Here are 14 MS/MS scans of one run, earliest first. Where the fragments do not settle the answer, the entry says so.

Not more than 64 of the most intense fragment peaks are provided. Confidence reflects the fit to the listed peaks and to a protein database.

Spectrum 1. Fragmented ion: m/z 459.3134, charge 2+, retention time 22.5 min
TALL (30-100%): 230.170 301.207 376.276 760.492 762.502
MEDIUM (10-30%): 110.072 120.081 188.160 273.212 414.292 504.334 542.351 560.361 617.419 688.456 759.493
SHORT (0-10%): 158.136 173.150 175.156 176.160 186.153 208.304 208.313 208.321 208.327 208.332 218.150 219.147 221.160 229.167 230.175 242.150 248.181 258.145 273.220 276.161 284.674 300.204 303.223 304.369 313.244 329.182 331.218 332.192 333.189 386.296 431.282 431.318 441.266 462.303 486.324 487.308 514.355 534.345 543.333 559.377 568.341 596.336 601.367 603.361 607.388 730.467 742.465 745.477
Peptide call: unassigned

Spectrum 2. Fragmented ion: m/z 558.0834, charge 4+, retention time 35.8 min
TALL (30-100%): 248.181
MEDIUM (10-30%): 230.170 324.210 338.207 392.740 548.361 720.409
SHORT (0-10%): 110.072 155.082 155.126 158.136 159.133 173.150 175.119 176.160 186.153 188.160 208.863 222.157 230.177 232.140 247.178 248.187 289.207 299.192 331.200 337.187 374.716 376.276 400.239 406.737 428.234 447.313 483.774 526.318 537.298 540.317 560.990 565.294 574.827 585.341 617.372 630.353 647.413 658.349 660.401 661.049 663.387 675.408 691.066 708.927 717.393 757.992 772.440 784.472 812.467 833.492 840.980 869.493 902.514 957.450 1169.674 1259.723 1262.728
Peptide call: unknown

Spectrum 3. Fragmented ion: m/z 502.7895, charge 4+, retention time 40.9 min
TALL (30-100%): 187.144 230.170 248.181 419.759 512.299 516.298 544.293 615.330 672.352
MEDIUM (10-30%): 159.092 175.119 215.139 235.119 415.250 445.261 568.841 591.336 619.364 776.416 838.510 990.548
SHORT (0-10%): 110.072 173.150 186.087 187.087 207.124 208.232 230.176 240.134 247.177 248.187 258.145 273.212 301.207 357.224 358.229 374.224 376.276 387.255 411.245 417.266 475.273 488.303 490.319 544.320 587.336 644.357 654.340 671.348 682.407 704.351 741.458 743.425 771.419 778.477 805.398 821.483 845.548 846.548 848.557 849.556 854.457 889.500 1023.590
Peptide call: none found

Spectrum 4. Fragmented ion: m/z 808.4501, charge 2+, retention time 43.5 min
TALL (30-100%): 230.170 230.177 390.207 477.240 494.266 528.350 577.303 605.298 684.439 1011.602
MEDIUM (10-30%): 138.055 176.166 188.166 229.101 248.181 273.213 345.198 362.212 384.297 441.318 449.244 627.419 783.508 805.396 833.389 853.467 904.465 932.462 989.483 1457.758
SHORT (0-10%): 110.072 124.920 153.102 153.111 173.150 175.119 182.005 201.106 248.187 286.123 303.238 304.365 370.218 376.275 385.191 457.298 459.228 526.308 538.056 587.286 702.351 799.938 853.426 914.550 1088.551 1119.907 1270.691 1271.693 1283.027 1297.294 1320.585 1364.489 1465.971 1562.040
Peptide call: unassigned

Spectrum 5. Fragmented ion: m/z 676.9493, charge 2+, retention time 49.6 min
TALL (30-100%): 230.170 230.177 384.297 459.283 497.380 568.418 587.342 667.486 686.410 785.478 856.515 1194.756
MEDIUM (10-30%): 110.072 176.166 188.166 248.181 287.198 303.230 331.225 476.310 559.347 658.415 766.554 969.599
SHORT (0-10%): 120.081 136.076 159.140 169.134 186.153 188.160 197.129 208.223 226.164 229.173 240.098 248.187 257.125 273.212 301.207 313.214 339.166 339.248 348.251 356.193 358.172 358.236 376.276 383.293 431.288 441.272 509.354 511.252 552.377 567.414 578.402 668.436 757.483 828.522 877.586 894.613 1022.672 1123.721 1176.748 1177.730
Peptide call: unassigned

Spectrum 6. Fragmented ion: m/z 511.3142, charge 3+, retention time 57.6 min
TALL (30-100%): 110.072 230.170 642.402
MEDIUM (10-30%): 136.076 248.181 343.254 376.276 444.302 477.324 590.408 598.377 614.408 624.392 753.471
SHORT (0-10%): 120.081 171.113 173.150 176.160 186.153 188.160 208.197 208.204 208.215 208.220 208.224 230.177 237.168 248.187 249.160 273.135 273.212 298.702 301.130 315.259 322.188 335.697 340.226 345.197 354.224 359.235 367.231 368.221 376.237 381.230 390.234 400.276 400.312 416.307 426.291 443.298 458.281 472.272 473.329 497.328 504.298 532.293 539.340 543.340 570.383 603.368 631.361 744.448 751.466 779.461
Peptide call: unidentified

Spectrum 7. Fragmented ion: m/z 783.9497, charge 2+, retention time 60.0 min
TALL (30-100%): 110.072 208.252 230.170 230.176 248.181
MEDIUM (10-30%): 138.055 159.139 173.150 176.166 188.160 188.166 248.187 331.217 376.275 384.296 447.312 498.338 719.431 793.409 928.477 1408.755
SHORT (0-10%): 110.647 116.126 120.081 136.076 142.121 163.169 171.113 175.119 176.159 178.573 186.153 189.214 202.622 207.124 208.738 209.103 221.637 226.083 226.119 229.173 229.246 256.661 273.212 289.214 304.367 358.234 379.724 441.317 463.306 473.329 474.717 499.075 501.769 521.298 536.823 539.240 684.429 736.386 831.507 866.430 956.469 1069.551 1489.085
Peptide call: unknown

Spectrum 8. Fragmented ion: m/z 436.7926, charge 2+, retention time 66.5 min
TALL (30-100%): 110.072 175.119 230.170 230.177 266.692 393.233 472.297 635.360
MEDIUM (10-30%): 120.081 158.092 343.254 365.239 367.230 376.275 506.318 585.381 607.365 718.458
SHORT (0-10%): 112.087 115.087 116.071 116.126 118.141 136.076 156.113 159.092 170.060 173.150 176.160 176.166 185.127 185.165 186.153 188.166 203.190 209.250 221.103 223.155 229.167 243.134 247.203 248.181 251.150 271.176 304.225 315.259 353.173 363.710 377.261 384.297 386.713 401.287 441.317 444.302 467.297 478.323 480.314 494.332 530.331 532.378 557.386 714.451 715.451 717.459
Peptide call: none found

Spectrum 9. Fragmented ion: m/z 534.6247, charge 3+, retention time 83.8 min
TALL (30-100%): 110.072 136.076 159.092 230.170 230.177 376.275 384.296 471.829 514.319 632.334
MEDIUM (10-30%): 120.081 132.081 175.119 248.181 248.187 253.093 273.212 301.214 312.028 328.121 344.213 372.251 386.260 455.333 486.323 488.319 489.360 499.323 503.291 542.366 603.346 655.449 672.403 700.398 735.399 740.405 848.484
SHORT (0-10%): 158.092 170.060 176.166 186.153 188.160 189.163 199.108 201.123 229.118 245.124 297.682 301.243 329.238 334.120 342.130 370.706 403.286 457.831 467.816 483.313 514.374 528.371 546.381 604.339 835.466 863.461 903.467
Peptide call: unknown

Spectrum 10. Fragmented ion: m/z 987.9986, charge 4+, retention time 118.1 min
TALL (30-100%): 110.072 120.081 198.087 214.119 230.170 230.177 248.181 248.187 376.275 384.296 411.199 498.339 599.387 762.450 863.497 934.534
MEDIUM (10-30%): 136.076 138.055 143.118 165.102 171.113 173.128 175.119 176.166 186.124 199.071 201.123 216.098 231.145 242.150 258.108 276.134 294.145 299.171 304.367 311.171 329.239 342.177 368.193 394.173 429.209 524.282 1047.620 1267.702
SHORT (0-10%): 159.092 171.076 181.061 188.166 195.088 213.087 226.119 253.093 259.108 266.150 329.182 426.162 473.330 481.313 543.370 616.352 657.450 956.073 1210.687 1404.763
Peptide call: no peptide assigned

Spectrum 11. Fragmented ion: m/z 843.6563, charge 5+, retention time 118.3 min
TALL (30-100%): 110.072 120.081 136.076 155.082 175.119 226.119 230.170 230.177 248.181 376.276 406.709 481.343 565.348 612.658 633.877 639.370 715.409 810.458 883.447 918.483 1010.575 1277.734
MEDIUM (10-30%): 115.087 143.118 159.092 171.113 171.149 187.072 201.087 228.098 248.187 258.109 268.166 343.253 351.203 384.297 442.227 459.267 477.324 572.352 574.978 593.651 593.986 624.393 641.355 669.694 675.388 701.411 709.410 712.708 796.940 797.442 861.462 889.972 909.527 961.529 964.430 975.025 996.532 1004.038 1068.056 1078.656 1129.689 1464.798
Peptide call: not identified

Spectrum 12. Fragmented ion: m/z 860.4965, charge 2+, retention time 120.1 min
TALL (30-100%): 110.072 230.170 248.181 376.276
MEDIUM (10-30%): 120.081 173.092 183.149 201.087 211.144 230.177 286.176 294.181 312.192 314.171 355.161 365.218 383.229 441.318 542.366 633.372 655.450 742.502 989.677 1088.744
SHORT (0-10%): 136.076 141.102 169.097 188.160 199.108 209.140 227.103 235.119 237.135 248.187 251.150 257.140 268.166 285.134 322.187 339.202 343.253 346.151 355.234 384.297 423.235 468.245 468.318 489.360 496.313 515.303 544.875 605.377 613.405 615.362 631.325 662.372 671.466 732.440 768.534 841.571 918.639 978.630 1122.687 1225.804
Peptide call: no reliable match

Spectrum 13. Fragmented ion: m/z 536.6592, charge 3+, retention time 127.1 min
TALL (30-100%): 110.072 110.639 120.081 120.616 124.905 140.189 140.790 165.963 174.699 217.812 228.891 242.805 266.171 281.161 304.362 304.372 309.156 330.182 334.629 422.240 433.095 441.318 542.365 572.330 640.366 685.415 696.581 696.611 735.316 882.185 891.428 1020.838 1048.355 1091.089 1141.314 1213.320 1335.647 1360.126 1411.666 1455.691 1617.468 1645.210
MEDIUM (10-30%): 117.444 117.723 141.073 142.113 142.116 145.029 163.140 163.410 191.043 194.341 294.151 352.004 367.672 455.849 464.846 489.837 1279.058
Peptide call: not identified

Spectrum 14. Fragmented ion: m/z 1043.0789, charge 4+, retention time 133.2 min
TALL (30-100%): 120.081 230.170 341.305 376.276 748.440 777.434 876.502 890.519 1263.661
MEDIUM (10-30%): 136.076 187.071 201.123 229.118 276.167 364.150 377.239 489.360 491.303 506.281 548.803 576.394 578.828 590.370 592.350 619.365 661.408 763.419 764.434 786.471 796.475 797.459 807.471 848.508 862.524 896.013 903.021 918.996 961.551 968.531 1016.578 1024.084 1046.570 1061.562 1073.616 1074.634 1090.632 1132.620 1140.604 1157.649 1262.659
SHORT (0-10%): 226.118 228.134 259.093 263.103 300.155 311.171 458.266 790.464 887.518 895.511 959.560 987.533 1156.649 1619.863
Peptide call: unknown

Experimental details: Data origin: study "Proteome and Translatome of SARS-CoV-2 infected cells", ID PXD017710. Source organism: Homo sapiens. Recorded for this sample: run type: fraction series; material: cells; fraction: 6. The digestion used trypsin. The spectra come from Q Exactive HF, and fragmentation was by HCD.